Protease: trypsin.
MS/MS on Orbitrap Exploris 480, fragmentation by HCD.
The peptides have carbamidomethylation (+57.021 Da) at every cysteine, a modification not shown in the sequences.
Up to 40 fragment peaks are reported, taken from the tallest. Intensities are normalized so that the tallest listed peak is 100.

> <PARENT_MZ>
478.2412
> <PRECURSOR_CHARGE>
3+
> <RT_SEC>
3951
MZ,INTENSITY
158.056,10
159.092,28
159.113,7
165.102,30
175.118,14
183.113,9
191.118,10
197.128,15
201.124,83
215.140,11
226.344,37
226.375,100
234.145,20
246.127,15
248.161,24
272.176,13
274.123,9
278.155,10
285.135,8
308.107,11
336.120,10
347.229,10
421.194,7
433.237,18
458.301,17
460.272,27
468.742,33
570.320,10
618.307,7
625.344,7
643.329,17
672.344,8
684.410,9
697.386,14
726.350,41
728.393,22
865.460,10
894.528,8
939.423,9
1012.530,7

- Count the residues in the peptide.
  Residues: 11.

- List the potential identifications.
  FCLFHSFFVTK, confident, 99%

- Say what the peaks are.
  248.161: y2 | 347.229: y3 | 728.393: y6 | 865.460: y7 | 433.237: y7²⁺ | 1012.530: y8 | 643.329: y10²⁺ | 308.107: b2 | 421.194: b3 | 939.423: b7

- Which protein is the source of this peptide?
  Myb-binding protein 1A (MYBBP1A, Q9BQG0), residues 478 to 488.

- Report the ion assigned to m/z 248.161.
  What appears at m/z 248.161 is y2, namely the last 2 residues (TK), charge 1+.